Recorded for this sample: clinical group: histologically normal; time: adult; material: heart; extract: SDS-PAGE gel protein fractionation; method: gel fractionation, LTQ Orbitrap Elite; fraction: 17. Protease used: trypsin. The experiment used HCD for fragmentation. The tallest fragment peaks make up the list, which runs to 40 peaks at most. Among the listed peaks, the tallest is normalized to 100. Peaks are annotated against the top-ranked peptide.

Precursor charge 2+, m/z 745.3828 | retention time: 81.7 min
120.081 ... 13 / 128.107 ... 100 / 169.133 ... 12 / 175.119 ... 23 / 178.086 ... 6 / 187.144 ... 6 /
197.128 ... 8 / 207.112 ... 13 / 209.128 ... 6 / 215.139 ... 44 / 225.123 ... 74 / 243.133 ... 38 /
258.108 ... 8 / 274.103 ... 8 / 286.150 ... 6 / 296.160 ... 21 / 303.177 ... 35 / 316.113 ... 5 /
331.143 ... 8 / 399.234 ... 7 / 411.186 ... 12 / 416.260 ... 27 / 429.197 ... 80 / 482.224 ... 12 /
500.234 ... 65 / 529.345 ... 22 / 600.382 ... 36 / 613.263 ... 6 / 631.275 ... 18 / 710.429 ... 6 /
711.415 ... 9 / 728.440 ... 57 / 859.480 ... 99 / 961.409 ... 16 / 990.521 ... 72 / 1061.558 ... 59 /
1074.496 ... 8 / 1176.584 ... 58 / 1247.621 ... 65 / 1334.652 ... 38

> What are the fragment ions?
128.107 is a1; 175.119 is y1; 215.139 is a2; 225.123 is b2-18; 243.133 is b2; 258.108 is internal-ADA; 274.103 is internal-SAD; 286.150 is y3-17; 296.160 is b3-18; 303.177 is y3; 331.143 is internal-MQA; 399.234 is y4-17; 411.186 is b4-18; 416.260 is y4; 429.197 is b4; 482.224 is b5-18; 500.234 is b5; 529.345 is y5; 600.382 is y6; 613.263 is b6-18; 631.275 is b6; 711.415 is y7-17; 728.440 is y7; 859.480 is y8; 961.409 is b9; 990.521 is y9; 1061.558 is y10; 1074.496 is b10; 1176.584 is y11; 1247.621 is y12; 1334.652 is y13

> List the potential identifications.
(+42.01)-ISADAMMQALLGAR - 99%

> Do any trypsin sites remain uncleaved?
There are none.